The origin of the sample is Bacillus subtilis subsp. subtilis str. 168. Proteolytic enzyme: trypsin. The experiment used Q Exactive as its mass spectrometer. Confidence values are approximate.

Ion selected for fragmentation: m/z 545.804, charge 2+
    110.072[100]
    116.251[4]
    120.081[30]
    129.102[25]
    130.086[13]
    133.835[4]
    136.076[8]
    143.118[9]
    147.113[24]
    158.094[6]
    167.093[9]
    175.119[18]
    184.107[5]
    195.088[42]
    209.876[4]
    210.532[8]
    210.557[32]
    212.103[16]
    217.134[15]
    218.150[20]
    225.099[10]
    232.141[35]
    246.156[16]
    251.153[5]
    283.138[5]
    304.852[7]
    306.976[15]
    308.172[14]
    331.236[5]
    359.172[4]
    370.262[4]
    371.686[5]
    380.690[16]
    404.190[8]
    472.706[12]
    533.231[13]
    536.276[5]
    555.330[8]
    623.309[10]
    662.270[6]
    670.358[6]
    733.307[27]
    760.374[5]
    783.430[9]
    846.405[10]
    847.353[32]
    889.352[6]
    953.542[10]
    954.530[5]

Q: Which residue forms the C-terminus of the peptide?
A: Lysine, K.

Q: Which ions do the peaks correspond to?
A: 110.072 = Imm-H | 195.088 = b2 | 129.102 = y1-18 | 147.113 = y1 | 218.150 = y2 | 380.690 = b7^2 | 308.172 = b3 | 130.086 = y1-17 | 225.099 = internal SH | 953.542 = y9 | 623.309 = b6 | 783.430 = y7 | 167.093 = a2 | 555.330 = y5 | 670.358 = y6 | 760.374 = b7 | 536.276 = b5 | 331.236 = y3 | 251.153 = internal HL | 371.686 = b7-18^2

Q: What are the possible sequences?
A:
* HGILN(deam)SHLAK [near certain]

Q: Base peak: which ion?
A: The peak at m/z 110.072 belongs to Imm-H, i.e. the immonium ion of histidine.